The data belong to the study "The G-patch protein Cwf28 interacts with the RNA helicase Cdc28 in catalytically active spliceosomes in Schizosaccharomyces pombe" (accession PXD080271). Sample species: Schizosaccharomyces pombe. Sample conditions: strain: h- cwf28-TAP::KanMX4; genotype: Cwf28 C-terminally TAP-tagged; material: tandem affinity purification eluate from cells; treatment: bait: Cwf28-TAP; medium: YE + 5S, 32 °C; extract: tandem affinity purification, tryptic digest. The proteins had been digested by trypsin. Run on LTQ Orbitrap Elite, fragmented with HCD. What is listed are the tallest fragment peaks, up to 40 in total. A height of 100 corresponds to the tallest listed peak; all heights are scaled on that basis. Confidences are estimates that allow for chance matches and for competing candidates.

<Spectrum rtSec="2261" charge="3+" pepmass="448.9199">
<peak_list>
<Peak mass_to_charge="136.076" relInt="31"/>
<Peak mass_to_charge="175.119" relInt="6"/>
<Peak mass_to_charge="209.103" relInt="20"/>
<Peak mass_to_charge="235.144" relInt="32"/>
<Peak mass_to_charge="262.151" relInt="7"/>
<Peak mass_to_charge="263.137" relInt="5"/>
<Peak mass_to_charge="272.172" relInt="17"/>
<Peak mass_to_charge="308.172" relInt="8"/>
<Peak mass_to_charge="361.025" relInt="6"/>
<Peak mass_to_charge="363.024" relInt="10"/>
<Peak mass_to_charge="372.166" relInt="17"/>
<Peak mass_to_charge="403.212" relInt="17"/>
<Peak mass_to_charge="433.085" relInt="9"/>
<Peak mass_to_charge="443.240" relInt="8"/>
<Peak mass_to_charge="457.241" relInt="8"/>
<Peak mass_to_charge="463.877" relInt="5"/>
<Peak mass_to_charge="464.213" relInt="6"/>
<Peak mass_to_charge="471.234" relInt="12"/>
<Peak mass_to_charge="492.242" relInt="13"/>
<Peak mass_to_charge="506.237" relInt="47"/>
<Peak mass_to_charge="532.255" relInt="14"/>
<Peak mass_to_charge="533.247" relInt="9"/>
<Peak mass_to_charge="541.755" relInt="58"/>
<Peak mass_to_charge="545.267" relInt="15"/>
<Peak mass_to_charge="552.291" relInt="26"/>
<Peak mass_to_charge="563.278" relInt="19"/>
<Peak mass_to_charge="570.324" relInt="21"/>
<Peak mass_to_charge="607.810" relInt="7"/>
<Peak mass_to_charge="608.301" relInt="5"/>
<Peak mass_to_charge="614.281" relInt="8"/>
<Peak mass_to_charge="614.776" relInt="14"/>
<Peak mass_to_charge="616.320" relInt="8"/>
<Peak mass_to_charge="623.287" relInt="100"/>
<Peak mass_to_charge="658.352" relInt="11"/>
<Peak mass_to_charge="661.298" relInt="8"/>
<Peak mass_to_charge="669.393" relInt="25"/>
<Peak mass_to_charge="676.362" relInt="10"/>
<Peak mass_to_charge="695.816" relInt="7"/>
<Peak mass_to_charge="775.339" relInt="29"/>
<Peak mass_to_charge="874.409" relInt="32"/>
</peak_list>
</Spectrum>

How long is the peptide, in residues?
Peptide length = 12 residues.

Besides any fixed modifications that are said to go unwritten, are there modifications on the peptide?
Modifications to report: none.

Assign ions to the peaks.
175.119 is y(1), 262.151 is y(2), 492.242 is y(4), 563.278 is y(5), 676.362 is y(6), 457.241 is b(4), 570.324 is b(5), 669.393 is b(6), 545.267 is y(5)-H2O, 658.352 is y(6)-H2O, 443.240 is prec-NH3^3+

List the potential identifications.
1. KAQEIVIATESR	very strong, 99%
Further peaks fit a co-eluting peptide: VYAHVNEEMPR (3+, m/z 448.88): 263.137 is b(2), 272.172 is y(2), 403.212 is y(3), 471.234 is b(4), 532.255 is y(4), 661.298 is y(5), 775.339 is y(6), 874.409 is y(7)